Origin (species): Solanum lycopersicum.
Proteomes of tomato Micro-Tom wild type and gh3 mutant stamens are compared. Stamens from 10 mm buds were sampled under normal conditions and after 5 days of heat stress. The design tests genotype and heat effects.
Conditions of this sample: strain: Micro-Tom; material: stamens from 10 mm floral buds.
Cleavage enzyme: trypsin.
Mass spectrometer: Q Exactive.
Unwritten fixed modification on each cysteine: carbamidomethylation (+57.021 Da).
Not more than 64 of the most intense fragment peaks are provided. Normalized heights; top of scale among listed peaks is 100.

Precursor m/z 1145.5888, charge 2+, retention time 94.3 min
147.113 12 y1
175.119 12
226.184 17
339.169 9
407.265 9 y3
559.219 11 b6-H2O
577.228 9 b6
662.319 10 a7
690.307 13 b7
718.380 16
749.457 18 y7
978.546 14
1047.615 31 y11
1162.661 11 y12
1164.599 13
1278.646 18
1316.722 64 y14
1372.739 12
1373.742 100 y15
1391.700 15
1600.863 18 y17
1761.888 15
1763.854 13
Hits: {"SGVADM(ox)INLGPGN(deam)GGAITGALFLK": 0.90}
Modifications: oxidation on M6 and deamidation on N13
Chemical formula: C100H164N26O33S
Explained intensity: 67%
Bonds covered: 9 of 23
From protein: Leucine aminopeptidase A2, chloroplastic (LAPA2, O24022)
Location: 507-530
Precursor neutral mass: 2289.163 Da
Residues whose order the peaks leave open: S1-M6, N8-L9, P11-G12, G14-I17, T18-L21, F22-L23